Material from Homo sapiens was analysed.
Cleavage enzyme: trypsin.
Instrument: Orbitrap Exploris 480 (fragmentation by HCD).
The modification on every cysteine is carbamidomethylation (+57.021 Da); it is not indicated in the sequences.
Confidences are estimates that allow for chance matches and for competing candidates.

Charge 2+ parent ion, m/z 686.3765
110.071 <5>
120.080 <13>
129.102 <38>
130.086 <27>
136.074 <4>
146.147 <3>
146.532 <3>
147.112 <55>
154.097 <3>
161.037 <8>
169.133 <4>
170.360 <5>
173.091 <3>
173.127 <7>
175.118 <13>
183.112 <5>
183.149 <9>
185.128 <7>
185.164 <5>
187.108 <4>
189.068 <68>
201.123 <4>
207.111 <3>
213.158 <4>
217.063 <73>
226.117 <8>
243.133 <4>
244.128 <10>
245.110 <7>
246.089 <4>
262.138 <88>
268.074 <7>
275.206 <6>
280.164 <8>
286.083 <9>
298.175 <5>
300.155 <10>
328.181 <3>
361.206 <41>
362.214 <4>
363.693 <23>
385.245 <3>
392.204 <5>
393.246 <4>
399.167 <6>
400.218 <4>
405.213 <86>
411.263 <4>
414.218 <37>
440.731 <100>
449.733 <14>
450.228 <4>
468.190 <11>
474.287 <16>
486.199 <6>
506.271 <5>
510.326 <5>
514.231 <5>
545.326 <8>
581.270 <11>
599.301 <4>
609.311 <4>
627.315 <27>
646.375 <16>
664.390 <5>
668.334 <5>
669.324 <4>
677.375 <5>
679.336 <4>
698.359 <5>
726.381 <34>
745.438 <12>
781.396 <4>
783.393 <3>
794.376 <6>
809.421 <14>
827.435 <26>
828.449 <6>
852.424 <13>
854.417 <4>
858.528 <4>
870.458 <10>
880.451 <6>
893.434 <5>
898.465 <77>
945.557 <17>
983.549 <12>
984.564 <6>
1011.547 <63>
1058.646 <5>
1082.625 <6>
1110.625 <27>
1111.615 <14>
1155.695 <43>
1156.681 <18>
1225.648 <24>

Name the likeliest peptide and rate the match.
M[Oxidation]S[Dehydrated]PLSIVTALVDK - probable, 90%

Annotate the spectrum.
129.102 y1-H2O | 130.086 y1-NH3 | 147.112 y1 | 173.091 int(TA) | 173.127 int(LS-CO) | 183.112 int(LS-H2O) | 185.128 int(AL) | 185.164 int(IV-CO) | 189.068 a2 | 201.123 int(LS) | 213.158 int(IV) | 217.063 b2 | 244.128 y2-H2O | 245.110 y2-NH3 | 262.138 y2 | 280.164 int(S[Dehydrated]PL) | 298.175 int(PLS) | 361.206 y3 | 385.245 int(IVTA) | 474.287 y4 | 510.326 int(PLSIV) | 514.231 b5 | 545.326 y5 | 609.311 b6-H2O | 627.315 b6 | 646.375 y6 | 677.375 prec-H2O++ | 726.381 b7 | 745.438 y7 | 809.421 b8-H2O | 827.435 b8 | 858.528 y8 | 880.451 b9-H2O | 898.465 b9 | 945.557 y9 | 983.549 a10 | 1011.547 b10 | 1058.646 y10 | 1082.625 a11 | 1110.625 b11 | 1155.695 y11 | 1225.648 b12

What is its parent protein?
Acyl-coenzyme A thioesterase 9, mitochondrial (ACOT9, Q9Y305), residues 139 to 151.

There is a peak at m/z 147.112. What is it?
The peak at m/z 147.112 is the ion y1, which here means the last residue (K), charge 1+.

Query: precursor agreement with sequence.
The m/z calculates to 686.3812, so the error is -6.9 ppm.